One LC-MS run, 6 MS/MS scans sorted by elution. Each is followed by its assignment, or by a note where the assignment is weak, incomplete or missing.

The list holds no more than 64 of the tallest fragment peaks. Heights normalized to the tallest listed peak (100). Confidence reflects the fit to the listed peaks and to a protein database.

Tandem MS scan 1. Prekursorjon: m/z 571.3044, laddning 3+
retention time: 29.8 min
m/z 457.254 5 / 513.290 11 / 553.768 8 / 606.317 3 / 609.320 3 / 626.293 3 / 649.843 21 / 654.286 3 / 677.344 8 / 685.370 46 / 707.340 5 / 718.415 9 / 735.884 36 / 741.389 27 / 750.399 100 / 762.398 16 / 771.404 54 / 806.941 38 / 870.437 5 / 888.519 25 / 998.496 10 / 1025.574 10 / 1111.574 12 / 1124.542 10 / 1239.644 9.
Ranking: {"GIATASS(fo)AHGLGTAALSAK": 0.20, "GIATAS(fo)SAHGLGTAALSAK": 0.20}
Assignments (best match):
m/z 457.254 5 = n/a / 513.290 11 = y11++ / 553.768 8 = n/a / 606.317 3 = y13++ / 609.320 3 = n/a / 626.293 3 = n/a / 649.843 21 = y14++ / 654.286 3 = n/a / 677.344 8 = n/a / 685.370 46 = y15++ / 707.340 5 = n/a / 718.415 9 = y8 / 735.884 36 = y16++ / 741.389 27 = n/a / 750.399 100 = n/a / 762.398 16 = y17-H2O++ / 771.404 54 = y17++ / 806.941 38 = n/a / 870.437 5 = n/a / 888.519 25 = y10 / 998.496 10 = n/a / 1025.574 10 = y11 / 1111.574 12 = n/a / 1124.542 10 = n/a / 1239.644 9 = n/a.

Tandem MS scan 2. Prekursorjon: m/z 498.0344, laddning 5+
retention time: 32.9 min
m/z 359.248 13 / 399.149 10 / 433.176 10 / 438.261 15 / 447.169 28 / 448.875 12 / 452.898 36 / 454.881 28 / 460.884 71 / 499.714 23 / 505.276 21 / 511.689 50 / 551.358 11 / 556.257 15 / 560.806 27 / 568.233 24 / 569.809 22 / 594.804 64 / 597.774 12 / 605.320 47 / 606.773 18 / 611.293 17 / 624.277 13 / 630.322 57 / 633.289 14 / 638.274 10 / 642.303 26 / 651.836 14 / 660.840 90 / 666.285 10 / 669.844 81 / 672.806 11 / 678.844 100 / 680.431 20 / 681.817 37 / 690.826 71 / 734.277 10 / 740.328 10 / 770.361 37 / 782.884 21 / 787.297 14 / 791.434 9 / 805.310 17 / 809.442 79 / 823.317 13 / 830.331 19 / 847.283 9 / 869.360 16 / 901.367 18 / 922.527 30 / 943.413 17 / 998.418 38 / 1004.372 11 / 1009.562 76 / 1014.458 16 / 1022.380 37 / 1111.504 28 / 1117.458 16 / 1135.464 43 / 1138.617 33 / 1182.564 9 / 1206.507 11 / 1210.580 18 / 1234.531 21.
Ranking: no reliable match

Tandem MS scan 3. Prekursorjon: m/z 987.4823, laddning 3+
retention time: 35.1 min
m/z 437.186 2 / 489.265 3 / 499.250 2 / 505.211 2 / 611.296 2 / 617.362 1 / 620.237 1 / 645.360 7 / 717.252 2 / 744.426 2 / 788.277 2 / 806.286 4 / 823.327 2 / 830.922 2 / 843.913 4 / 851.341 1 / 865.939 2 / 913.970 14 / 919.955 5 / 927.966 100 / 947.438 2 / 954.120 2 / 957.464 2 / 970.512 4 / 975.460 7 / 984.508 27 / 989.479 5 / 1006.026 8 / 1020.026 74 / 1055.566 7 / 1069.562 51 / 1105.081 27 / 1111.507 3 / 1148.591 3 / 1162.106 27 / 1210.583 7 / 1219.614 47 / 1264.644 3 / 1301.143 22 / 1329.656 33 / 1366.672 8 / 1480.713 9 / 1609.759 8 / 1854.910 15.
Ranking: {"GGSTGYDNAVALPAGGRGDEEELVK(fo)ENVK": 0.30, "GGSTGYDNAVALPAGGRGDEEELVKENVK(fo)": 0.05}
Assignments (best match):
m/z 437.186 2 = n/a / 489.265 3 = y4 / 499.250 2 = int(VK(fo)EN) / 505.211 2 = n/a / 611.296 2 = n/a / 617.362 1 = n/a / 620.237 1 = b7-H2O / 645.360 7 = y5 / 717.252 2 = n/a / 744.426 2 = y6 / 788.277 2 = n/a / 806.286 4 = n/a / 823.327 2 = b9 / 830.922 2 = n/a / 843.913 4 = y15++ / 851.341 1 = n/a / 865.939 2 = n/a / 913.970 14 = n/a / 919.955 5 = n/a / 927.966 100 = y17++ / 947.438 2 = n/a / 954.120 2 = n/a / 957.464 2 = n/a / 970.512 4 = n/a / 975.460 7 = n/a / 984.508 27 = y18++ / 989.479 5 = n/a / 1006.026 8 = n/a / 1020.026 74 = y19++ / 1055.566 7 = n/a / 1069.562 51 = y20++ / 1105.081 27 = y21++ / 1111.507 3 = n/a / 1148.591 3 = n/a / 1162.106 27 = y22++ / 1210.583 7 = n/a / 1219.614 47 = y23++ / 1264.644 3 = n/a / 1301.143 22 = y24++ / 1329.656 33 = y25++ / 1366.672 8 = n/a / 1480.713 9 = parent++ / 1609.759 8 = n/a / 1854.910 15 = y17.

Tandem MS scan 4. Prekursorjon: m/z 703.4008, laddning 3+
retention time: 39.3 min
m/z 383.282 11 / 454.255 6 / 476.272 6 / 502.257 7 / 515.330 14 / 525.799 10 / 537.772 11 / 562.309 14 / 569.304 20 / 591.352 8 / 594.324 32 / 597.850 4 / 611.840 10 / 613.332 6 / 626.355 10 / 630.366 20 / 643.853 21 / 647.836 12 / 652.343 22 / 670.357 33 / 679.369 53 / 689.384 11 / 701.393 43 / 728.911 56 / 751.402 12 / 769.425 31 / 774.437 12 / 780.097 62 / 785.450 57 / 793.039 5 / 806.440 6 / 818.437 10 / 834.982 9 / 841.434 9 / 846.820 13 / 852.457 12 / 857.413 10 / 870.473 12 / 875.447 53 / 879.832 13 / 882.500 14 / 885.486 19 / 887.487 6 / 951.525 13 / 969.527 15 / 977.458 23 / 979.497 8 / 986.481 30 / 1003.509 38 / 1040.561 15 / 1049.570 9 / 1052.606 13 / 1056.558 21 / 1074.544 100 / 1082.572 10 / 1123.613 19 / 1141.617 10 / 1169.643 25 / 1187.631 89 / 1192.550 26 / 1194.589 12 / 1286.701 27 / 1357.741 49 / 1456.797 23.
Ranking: {"LGFVDVVVAASKSVAEQFLK selected as M+1": 0.30}
Assignments:
m/z 383.282 11 = n/a / 454.255 6 = n/a / 476.272 6 = n/a / 502.257 7 = n/a / 515.330 14 = n/a / 525.799 10 = n/a / 537.772 11 = n/a / 562.309 14 = n/a / 569.304 20 = n/a / 591.352 8 = n/a / 594.324 32 = n/a / 597.850 4 = n/a / 611.840 10 = n/a / 613.332 6 = b6-H2O / 626.355 10 = n/a / 630.366 20 = n/a / 643.853 21 = n/a / 647.836 12 = n/a / 652.343 22 = n/a / 670.357 33 = n/a / 679.369 53 = n/a / 689.384 11 = y13++ / 701.393 43 = n/a / 728.911 56 = n/a / 751.402 12 = n/a / 769.425 31 = n/a / 774.437 12 = n/a / 780.097 62 = n/a / 785.450 57 = n/a / 793.039 5 = n/a / 806.440 6 = n/a / 818.437 10 = n/a / 834.982 9 = n/a / 841.434 9 = n/a / 846.820 13 = n/a / 852.457 12 = n/a / 857.413 10 = n/a / 870.473 12 = n/a / 875.447 53 = n/a / 879.832 13 = n/a / 882.500 14 = b9-H2O / 885.486 19 = n/a / 887.487 6 = n/a / 951.525 13 = n/a / 969.527 15 = n/a / 977.458 23 = n/a / 979.497 8 = n/a / 986.481 30 = n/a / 1003.509 38 = n/a / 1040.561 15 = b11-H2O / 1049.570 9 = n/a / 1052.606 13 = n/a / 1056.558 21 = n/a / 1074.544 100 = n/a / 1082.572 10 = n/a / 1123.613 19 = n/a / 1141.617 10 = n/a / 1169.643 25 = b12-NH3 / 1187.631 89 = n/a / 1192.550 26 = n/a / 1194.589 12 = n/a / 1286.701 27 = n/a / 1357.741 49 = n/a / 1456.797 23 = n/a.

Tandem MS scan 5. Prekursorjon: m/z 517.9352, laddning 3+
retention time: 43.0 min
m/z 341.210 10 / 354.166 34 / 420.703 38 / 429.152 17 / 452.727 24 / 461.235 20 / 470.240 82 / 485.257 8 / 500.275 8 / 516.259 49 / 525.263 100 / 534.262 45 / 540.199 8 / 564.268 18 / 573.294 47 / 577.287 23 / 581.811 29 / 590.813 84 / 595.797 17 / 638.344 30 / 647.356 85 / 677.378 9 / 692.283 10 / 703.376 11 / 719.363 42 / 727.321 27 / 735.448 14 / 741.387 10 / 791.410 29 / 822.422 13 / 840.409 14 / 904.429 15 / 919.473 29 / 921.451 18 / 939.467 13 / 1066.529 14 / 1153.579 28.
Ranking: {"EELLQVLGLQEEK with an aluminium ion in place of three protons (+23.958 Da) (unlocalised)": 0.90}
Assignments:
m/z 341.210 10 = n/a / 354.166 34 = b3-H2O / 420.703 38 = y7++ / 429.152 17 = y3 / 452.727 24 = n/a / 461.235 20 = y8-H2O++ / 470.240 82 = y8++ / 485.257 8 = b4 / 500.275 8 = n/a / 516.259 49 = n/a / 525.263 100 = y9-H2O++ / 534.262 45 = y9++ / 540.199 8 = y4-NH3 / 564.268 18 = n/a / 573.294 47 = n/a / 577.287 23 = n/a / 581.811 29 = y10-H2O++ / 590.813 84 = y10++ / 595.797 17 = n/a / 638.344 30 = y11-H2O++ / 647.356 85 = y11++ / 677.378 9 = n/a / 692.283 10 = n/a / 703.376 11 = n/a / 719.363 42 = n/a / 727.321 27 = y6 / 735.448 14 = n/a / 741.387 10 = n/a / 791.410 29 = n/a / 822.422 13 = n/a / 840.409 14 = y7 / 904.429 15 = n/a / 919.473 29 = n/a / 921.451 18 = y8-H2O / 939.467 13 = y8 / 1066.529 14 = n/a / 1153.579 28 = n/a.

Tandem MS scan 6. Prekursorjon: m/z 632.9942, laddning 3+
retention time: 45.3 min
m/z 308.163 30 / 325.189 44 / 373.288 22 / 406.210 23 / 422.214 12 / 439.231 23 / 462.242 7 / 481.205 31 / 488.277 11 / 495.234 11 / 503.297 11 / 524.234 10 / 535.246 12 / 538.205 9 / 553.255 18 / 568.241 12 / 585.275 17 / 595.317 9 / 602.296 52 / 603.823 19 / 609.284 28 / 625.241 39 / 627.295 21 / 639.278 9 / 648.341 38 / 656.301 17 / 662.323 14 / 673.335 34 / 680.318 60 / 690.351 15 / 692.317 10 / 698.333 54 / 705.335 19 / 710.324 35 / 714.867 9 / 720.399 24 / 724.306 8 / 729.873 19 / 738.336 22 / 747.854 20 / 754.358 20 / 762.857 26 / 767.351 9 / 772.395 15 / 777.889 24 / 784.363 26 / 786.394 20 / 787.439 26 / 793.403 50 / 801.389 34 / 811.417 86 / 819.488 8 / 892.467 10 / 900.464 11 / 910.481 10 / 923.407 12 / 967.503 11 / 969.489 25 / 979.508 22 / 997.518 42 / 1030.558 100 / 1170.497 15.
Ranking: {"NPLNYAQVSVLADDILK plus an aluminium ion in place of three protons (+23.958 Da), site not determined": 0.90}
Assignments:
m/z 308.163 30 = b3-NH3 / 325.189 44 = b3 / 373.288 22 = y3 / 406.210 23 = y7++ / 422.214 12 = n/a / 439.231 23 = b4 / 462.242 7 = n/a / 481.205 31 = n/a / 488.277 11 = n/a / 495.234 11 = n/a / 503.297 11 = n/a / 524.234 10 = n/a / 535.246 12 = n/a / 538.205 9 = n/a / 553.255 18 = n/a / 568.241 12 = n/a / 585.275 17 = b5-NH3 / 595.317 9 = n/a / 602.296 52 = b5 / 603.823 19 = y11-H2O++ / 609.284 28 = y5-H2O / 625.241 39 = n/a / 627.295 21 = y5 / 639.278 9 = n/a / 648.341 38 = y12++ / 656.301 17 = b6-NH3 / 662.323 14 = n/a / 673.335 34 = b6 / 680.318 60 = y6-H2O / 690.351 15 = n/a / 692.317 10 = n/a / 698.333 54 = y6 / 705.335 19 = n/a / 710.324 35 = n/a / 714.867 9 = n/a / 720.399 24 = n/a / 724.306 8 = n/a / 729.873 19 = y13++ / 738.336 22 = n/a / 747.854 20 = n/a / 754.358 20 = n/a / 762.857 26 = n/a / 767.351 9 = n/a / 772.395 15 = n/a / 777.889 24 = y14-H2O++ / 784.363 26 = b7-NH3 / 786.394 20 = n/a / 787.439 26 = n/a / 793.403 50 = y7-H2O / 801.389 34 = b7 / 811.417 86 = y7 / 819.488 8 = n/a / 892.467 10 = y8-H2O / 900.464 11 = b8 / 910.481 10 = y8 / 923.407 12 = n/a / 967.503 11 = n/a / 969.489 25 = b9-H2O / 979.508 22 = y9-H2O / 997.518 42 = y9 / 1030.558 100 = n/a / 1170.497 15 = n/a.

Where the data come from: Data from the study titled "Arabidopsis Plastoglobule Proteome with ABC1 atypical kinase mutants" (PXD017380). The sample material stems from Arabidopsis thaliana. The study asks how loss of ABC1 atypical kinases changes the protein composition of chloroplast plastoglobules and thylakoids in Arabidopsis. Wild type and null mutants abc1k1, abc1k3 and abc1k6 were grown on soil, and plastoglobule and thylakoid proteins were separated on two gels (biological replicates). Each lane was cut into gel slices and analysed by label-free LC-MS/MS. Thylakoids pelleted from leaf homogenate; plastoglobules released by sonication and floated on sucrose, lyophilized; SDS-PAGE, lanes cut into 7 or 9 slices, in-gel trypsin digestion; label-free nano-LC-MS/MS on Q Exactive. Sample conditions: strain: Col-0; time: 2.5 weeks growth; medium: soil, 16 hour photoperiod. The proteins underwent trypsin digestion. These spectra were measured on Q Exactive.